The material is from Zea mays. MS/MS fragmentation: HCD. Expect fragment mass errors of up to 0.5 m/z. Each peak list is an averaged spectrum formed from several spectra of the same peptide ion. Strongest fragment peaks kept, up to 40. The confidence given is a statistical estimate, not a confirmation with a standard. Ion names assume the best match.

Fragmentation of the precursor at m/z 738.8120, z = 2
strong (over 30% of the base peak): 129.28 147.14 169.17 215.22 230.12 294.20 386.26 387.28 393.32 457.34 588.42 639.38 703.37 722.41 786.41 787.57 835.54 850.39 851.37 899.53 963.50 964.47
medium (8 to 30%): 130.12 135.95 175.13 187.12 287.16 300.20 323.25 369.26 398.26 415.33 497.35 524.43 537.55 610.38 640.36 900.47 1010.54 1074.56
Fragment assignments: {"147.14": "y1", "294.20": "y2", "457.34": "y3", "588.42": "y4", "703.37": "y5", "850.39": "y6", "963.50": "y7", "215.22": "b2", "386.26": "b4", "129.28": "y1-H2O", "1074.56": "y8-NH3", "537.55": "y8-H2O^2", "369.26": "b4-NH3", "497.35": "b5-NH3", "610.38": "b6-NH3", "187.12": "a2", "851.37": "y6 M+1", "964.47": "y7 M+1"}
Potential peptides:
  VDGNQIM[Oxidation]DMYM[Oxidation]K (prob. 95%)
PTMs: oxidation on M7 and oxidation on M11; Elemental formula: C60H97N15O22S3; Calculated mass: 1475.6095 Da; Matched intensity: 51%; Residues whose order the peaks leave open: V1-D2, G3-N4